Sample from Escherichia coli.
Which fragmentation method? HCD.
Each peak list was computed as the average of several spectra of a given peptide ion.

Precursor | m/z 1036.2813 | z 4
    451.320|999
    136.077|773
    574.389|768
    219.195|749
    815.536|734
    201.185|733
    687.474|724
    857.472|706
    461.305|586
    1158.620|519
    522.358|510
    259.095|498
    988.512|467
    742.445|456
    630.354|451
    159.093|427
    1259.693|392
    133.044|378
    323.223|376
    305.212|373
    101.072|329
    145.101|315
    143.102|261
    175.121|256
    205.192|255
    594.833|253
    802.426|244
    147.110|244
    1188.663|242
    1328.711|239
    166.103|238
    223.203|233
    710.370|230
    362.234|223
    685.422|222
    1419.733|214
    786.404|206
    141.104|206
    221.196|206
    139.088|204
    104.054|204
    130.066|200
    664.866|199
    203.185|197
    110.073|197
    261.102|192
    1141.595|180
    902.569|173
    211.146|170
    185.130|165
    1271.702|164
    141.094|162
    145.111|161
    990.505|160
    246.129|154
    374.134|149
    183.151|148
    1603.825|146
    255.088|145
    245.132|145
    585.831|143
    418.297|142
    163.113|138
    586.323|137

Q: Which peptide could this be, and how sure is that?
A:
1. (itraq8)-GVIIQSGNDAC(cam)IALADYVAGSQESFIGLMN(deam)GYAK(itraq8) (99%)

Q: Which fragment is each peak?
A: 451.320 = y1 | 136.077 = immonium Y | 574.389 = b3 | 815.536 = b5 | 687.474 = b4 | 857.472 = y5 | 461.305 = b2 | 1158.620 = y8 | 522.358 = y2 | 988.512 = y6 | 742.445 = y4 | 1259.693 = b10 | 133.044 = immonium C(cam) | 305.212 = whole tag | 101.072 = immonium Q | 1188.663 = b9 | 362.234 = b1 | 685.422 = y3 | 1419.733 = b11 | 104.054 = immonium M | 1141.595 = y8-17 | 902.569 = b6 | 185.130 = int. IA | 1271.702 = y9 | 374.134 = int. SGND | 245.132 = int. LM

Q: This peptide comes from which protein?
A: D-alanyl-D-alanine carboxypeptidase DacC (dacC, P08506), residues 127 to 160.

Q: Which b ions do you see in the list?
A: b1, b2, b3, b4, b5, b6, b9, b10 and b11.